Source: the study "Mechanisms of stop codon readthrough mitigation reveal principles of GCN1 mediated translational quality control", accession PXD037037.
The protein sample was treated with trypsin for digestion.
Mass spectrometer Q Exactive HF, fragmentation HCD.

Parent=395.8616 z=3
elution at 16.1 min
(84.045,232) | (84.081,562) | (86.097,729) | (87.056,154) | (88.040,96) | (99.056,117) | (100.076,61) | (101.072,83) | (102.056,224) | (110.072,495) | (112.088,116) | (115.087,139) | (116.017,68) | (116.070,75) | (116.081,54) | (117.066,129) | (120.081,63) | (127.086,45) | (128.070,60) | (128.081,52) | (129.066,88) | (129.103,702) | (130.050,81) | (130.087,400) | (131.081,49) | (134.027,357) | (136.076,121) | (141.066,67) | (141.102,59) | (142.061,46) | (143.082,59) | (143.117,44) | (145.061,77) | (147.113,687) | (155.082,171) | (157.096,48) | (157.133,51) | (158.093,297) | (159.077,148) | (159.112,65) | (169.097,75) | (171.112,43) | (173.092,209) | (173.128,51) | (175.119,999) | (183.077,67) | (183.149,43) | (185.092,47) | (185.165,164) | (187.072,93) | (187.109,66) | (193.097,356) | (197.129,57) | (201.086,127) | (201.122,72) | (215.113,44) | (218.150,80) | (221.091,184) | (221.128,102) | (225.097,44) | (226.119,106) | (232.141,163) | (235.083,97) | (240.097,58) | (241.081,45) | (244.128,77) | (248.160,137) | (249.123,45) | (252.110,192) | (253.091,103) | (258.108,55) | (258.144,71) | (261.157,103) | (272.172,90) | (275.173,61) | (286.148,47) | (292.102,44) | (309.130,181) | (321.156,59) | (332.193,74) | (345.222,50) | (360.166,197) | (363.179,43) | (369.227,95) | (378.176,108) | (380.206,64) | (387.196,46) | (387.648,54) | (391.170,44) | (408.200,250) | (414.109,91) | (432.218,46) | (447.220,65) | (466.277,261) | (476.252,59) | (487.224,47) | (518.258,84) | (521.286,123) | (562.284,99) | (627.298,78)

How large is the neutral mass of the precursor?
From (m/z − 1.00728) × 3 we get 1184.563 Da.

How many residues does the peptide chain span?
11 residues in total.

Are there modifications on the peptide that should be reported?
Yes. Modification list: oxidation on M6.

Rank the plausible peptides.
NHGVIM(+15.99)ADANK, very high, 99%

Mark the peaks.
84.081 (K-NH3 immonium), 86.097 (L/I immonium), 87.056 (a(1)), 88.040 (D immonium), 110.072 (H immonium), 129.103 (y(1)-H2O), 130.087 (y(1)-NH3), 131.081 (y(2)++), 147.113 (y(1)), 235.083 (b(2)-NH3), 244.128 (y(2)-NH3), 252.110 (b(2)), 258.108 (int(ADA)), 261.157 (y(2)), 292.102 (b(3)-NH3), 309.130 (b(3)), 332.193 (y(3)), 380.206 (a(4)), 391.170 (b(4)-NH3), 408.200 (b(4)), 447.220 (y(4)), 518.258 (y(5)), 521.286 (b(5))

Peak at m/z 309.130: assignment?
The m/z 309.130 peak is b(3), meaning the first 3 residues (NHG), charge 1+.

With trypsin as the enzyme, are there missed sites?
Missed cleavages: none.

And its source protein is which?
Probable methylmalonate-semialdehyde/malonate-semialdehyde dehydrogenase [acylating], mitochondrial (alh-8, P52713, Caenorhabditis elegans), residues 278 to 288.